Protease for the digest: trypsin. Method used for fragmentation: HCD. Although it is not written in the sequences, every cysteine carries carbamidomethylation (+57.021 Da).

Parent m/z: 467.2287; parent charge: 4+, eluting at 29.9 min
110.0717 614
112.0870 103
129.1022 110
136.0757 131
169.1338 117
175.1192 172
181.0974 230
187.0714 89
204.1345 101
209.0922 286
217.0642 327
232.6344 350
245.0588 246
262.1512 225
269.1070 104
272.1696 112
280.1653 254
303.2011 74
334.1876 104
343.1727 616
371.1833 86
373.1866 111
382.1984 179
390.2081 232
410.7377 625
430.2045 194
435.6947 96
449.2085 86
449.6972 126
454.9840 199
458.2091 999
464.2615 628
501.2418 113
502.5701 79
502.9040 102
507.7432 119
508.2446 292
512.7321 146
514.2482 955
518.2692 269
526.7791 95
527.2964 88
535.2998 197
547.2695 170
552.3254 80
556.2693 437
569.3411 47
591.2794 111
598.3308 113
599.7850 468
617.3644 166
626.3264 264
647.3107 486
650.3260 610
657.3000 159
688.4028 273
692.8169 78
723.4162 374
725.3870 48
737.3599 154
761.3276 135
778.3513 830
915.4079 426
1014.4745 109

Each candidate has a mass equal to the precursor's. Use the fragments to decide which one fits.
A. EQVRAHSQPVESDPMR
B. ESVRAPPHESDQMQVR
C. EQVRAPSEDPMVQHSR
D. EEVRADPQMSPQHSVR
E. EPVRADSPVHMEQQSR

Answer: E (EPVRADSPVHMEQQSR). A count of matched b and y ions gives 1 for A, 1 for B, 3 for C, 3 for D and 17 for E.

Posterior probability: 99%
Fragment ions:
175.12  y1
262.15  y2
390.21  y3
518.27  y4
647.31  y5
778.35  y6
915.41  y7
458.21  y7++
1014.47  y8
507.74  y8++
556.27  y9++
371.18  y9+++
599.79  y10++
657.30  y11++
692.82  y12++
514.25  y13+++
547.27  y14+++
373.19  y3-NH3
501.24  y4-NH3
761.33  y6-NH3
449.21  y7-H2O++
449.70  y7-NH3++
209.09  b2-H2O
464.26  b4-H2O
232.63  b4-H2O++
535.30  b5-H2O
650.33  b6-H2O
737.36  b7-H2O
187.07  internal-AD
269.11  internal-HM
334.19  internal-PVH
343.17  internal-RAD
430.20  internal-RADS
626.33  internal-PVRADS
110.07  H immonium
112.09  R-NH3 immonium